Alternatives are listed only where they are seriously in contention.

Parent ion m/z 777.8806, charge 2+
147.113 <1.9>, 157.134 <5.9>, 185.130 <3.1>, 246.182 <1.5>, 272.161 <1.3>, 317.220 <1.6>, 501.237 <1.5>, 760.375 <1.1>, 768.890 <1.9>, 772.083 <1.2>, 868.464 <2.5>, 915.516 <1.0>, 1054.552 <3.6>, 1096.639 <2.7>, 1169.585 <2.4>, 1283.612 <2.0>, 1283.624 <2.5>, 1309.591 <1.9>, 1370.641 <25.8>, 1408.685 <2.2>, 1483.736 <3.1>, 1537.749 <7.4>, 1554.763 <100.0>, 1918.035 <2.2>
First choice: AISNDWEDH(+57.02)LAVK - 40% or AISNDWED(+57.02)HLAVK - 15% or AISNDWE(+57.02)DHLAVK - 15%
The site of the modification is ambiguous.
Fragment assignments for the first candidate: 1554.763: p; 1370.641: y11; 157.134: a2; 1054.552: y8; 1483.736: y12; 185.130: b2; 868.464: y7; 1169.585: y9; 1408.685: b12; 1283.612: y10; 1309.591: b11; 768.890: p-H2O 2+; 147.113: y1; 317.220: y3; 501.237: b5; 246.182: y2; 272.161: b3

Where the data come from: Sample from Diplonema papillatum. Nitrogen cavitation lysis, sucrose gradient separation of cytosol and mitochondria; urea lysis, reduction, alkylation, trypsin digestion, C18 microtip cleanup; nanoLC C18 2 h gradient, Orbitrap Elite DDA Top15 HCD, label-free. Experimental condition: strain: ATCC 50162; material: cells; medium: ocean salt medium with 1% horse serum and 0.04% yeast extract; time: late exponential phase. Protein digestion was performed with trypsin. Tandem mass spectra were obtained on LTQ Orbitrap Elite. Multiply charged fragments may be listed at their singly charged m/z, since the data were charge-deconvoluted.